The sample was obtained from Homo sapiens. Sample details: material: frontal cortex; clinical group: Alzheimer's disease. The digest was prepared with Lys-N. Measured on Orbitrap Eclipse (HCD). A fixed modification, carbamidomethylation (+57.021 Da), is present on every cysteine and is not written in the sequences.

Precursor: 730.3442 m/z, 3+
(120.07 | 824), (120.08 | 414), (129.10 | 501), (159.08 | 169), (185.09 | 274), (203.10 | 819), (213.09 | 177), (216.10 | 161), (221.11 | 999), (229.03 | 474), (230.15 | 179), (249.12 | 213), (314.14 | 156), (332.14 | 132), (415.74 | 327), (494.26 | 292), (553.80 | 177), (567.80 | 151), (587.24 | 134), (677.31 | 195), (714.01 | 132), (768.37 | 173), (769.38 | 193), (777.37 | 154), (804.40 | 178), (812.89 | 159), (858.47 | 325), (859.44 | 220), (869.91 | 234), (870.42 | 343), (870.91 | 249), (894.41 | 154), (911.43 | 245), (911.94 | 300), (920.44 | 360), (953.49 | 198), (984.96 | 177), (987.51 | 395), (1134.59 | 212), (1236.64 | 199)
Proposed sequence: KTKSENGLEFTSSGSANTETT
Conf.: 0.99
Formula: C89H145N25O39 | Mass error: -1.1 ppm | Backbone bonds with an ion: 10 of 20 | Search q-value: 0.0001 | Taxon: Homo sapiens
Fragment ions: y1 +T at 120.07, y2 +T at 221.11, b2 +KT at 230.15, b8 at 858.47, b9 +E at 987.51, b9^2 at 494.26, b10 +F at 1134.59, b10^2 at 567.80, b15^2 at 777.37, b16^2 +A at 812.89, b17^2 +N at 869.91, b18^2 +T at 920.44, b19^2 +E at 984.96, y2-H2O at 203.10, y3-H2O at 332.14, b15-H2O^2 at 768.37, b18-H2O^2 at 911.43, b18-NH3^2 at 911.94, internal SA at 159.08, internal NT at 216.10, internal FT at 249.12, immonium F at 120.08, b17^2 13C at 870.42